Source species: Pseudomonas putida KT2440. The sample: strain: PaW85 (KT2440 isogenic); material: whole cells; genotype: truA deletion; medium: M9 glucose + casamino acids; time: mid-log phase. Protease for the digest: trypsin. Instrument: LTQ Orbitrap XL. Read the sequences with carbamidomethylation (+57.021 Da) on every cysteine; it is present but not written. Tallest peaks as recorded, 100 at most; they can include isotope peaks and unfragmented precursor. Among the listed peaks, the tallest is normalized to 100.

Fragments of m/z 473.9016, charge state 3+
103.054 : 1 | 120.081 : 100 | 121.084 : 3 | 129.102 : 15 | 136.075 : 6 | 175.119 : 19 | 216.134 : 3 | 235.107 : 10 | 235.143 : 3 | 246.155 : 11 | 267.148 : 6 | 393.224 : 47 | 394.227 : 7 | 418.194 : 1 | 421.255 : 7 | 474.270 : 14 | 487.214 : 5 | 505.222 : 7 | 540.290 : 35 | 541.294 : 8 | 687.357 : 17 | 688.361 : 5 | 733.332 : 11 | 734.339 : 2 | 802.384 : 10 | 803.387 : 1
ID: SKSDSLDFFFAR, 99%
Modified residues: none; Chemical formula: C65H94N16O20; Error: -0.0 ppm; Backbone bonds with an ion: 9 of 11; Organism: Pseudomonas putida; Stretches of unproven order: S1-K2, S3-D4
Explained peaks: 120.081 imm F | 121.084 imm F isotope | 175.119 y1 | 216.134 b2 | 246.155 y2 | 393.224 y3 | 394.227 y3 isotope | 418.194 b4 | 487.214 b5-H2O | 505.222 b5 | 540.290 y4 | 541.294 y4 isotope | 687.357 y5 | 688.361 y5 isotope | 733.332 b7 | 734.339 b7 isotope | 802.384 y6 | 803.387 y6 isotope